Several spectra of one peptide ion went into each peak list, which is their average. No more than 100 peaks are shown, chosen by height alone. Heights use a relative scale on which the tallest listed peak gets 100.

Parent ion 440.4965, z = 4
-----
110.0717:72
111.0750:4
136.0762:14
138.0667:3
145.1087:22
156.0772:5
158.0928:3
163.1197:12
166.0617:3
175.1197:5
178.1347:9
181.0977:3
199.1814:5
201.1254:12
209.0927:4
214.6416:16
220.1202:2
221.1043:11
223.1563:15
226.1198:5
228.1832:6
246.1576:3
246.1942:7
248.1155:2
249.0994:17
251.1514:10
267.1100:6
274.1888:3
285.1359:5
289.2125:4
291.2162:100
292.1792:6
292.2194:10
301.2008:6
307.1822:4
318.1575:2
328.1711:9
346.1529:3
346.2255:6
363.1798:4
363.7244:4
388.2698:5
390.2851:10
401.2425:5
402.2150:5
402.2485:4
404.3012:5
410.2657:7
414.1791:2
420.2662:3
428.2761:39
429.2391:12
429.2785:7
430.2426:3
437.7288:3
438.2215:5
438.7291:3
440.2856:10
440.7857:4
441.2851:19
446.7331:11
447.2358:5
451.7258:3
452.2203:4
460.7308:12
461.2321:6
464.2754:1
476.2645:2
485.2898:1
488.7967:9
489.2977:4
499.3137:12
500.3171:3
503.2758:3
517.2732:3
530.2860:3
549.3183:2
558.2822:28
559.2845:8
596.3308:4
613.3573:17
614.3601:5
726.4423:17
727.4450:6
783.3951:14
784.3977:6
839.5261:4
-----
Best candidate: (+144.10)-FHEPQHIINAHK(+144.10) (99%)
PTMs: an iTRAQ 4-plex tag on the N-terminus and an iTRAQ 4-plex tag on K12
Chemical formula: C75[13C]6H123N23[15N]2O19
Intensity explained: 70%
Peak labels:
ion	m/z
immonium H	110.07
immonium H 13C	111.08
cleaved tag	145.11
y2 2+	214.64
int HI-CO	223.16
int PQ	226.12
int HE-H2O	249.10
int HI	251.15
int HE	267.11
y1-NH3	274.19
y1	291.22
b1	292.18
y1 13C	292.22
y4 2+	307.18
b4 2+	328.17
int PQH	363.18
y5 2+	363.72
y2-H2O	410.27
y6 2+	420.27
y2	428.28
b2	429.24
y2 13C	429.28
b2 13C	430.24
b6-H2O 2+	451.73
b6-NH3 2+	452.22
b6 2+	460.73
b6 2+ 13C	461.23
int PQHI	476.26
y7 2+	488.80
y7 2+ 13C	489.30
y3	499.31
y3 13C	500.32
b7 2+	517.27
a3	530.29
b3	558.28
b3 13C	559.28
y4-NH3	596.33
y4	613.36
y4 13C	614.36
y5	726.44
y5 13C	727.45
b5	783.40
b5 13C	784.40
y6	839.53

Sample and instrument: Origin (species): Plasmodium falciparum. Acquired with HCD fragmentation.